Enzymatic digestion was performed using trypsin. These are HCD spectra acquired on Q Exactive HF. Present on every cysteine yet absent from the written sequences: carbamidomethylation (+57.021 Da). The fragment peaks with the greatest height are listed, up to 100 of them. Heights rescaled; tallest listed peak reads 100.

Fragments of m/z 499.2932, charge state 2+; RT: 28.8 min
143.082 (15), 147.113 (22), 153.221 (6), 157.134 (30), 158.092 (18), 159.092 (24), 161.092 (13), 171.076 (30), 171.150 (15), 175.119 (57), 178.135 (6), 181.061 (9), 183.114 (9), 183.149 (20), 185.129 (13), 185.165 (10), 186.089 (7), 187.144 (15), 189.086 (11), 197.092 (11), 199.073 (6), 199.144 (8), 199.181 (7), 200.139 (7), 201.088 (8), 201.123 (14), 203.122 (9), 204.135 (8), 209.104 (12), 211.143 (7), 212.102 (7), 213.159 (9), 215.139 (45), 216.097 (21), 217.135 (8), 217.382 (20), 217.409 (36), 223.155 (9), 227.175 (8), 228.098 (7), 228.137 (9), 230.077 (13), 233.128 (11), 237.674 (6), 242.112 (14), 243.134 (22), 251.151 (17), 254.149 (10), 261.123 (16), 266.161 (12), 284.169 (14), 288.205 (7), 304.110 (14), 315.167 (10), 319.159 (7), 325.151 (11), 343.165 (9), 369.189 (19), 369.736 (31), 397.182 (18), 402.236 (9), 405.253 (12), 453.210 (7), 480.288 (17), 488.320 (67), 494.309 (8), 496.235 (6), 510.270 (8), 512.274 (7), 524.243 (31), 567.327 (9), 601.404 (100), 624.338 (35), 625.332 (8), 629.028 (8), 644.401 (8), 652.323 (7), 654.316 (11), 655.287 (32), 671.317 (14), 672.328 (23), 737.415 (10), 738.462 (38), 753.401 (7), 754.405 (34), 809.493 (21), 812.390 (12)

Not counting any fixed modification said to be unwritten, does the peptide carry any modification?
No, none.

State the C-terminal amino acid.
Arginine, symbol R.

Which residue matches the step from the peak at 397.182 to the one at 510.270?
Measured gap 113.088 versus residue mass 113.084: a match to leucine or isoleucine (L/I).

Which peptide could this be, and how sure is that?
- STAHLSLIR [near certain]

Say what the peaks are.
175.12 y1, 288.21 y2, 488.32 y4, 601.40 y5, 738.46 y6, 369.74 y6^2+, 809.49 y7, 405.25 y7^2+, 189.09 b2, 397.18 b4, 510.27 b5, 158.09 y1-NH3, 171.08 b2-H2O, 242.11 b3-H2O, 161.09 a2, 369.19 a4

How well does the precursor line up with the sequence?
A theoretical m/z of 499.2931 puts the error at +0.2 ppm.